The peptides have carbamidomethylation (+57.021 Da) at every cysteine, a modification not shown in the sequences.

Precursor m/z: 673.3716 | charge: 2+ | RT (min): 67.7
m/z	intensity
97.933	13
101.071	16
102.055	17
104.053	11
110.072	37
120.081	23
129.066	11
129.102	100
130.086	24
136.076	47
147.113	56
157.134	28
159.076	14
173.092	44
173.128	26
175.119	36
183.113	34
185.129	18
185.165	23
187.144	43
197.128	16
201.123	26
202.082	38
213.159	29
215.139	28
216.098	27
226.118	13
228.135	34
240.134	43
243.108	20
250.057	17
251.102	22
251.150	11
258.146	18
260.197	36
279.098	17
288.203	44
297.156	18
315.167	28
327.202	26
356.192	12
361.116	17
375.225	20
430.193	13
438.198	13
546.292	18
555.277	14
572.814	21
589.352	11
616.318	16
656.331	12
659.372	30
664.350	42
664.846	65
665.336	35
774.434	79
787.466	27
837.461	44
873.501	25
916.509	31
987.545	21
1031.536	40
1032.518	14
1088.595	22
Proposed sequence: GTVTNVGQTIDIK - almost certain, 99%
Mods: none | Molecular formula: C57H100N16O21 | Calculated monoisotopic mass: 1344.7249 Da | Precursor error: +2.8 ppm | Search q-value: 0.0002 | Measured neutral mass: 1344.729 Da
Assigned peaks:
| m/z | ion |
|---|---|
| 147.113 | y1 |
| 260.197 | y2 |
| 375.225 | y3 |
| 589.352 | y5 |
| 774.434 | y7 |
| 873.501 | y8 |
| 987.545 | y9 |
| 1088.595 | y10 |
| 159.076 | b2 |
| 258.146 | b3 |
| 129.102 | y1-18 |
| 130.086 | y1-17 |
| 240.134 | b3-18 |
| 555.277 | b6-17 |
| 297.156 | VTN-18 internal |
| 315.167 | VTN internal |
| 101.071 | imm. Q |

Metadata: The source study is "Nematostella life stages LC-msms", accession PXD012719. Material from Nematostella vectensis was analysed. Proteins were digested with trypsin. MS instrument: Q Exactive | fragmentation: HCD.